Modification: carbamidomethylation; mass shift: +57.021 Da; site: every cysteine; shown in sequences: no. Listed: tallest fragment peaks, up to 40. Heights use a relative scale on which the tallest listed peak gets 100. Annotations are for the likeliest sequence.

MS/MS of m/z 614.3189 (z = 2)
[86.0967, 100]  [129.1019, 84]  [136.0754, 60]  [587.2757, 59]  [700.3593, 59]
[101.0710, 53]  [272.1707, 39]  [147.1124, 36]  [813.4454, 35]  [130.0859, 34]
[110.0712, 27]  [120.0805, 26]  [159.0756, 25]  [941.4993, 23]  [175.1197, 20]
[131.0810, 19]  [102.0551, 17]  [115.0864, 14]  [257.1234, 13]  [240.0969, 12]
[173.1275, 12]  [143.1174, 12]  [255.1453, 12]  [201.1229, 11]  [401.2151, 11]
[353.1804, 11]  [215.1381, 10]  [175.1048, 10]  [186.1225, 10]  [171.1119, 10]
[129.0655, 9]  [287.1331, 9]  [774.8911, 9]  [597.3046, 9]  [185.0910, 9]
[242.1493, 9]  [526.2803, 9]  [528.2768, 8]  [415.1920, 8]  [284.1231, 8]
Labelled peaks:
- imm. L/I, 86.10
- imm. Q, 101.07
- imm. E, 102.06
- a2, 131.08
- LG-CO internal, 143.12
- b2, 159.08
- LG internal, 171.11
- y1, 175.12
- QL internal, 242.15
- y2-NH3, 255.15
- QQ internal, 257.12
- y2, 272.17
- b3, 287.13
- y3, 401.22
- b4, 415.19
- y9-H2O²⁺, 526.28
- b5, 528.28
- y5, 587.28
- y6, 700.36
- y7, 813.45
- y8, 941.50
Peptide: SAQQLLGEEPR
Assignment confidence: 99%
PTMs: none; Molecular formula: C51H86N16O19; Precursor mass error: -1.8 ppm; Neutral mass: 1226.623 Da; Order not fixed by the main ion series: S1-A2, G7-E8

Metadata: The proteins were cleaved with trypsin. Instrument = Q Exactive Plus; fragmentation = HCD.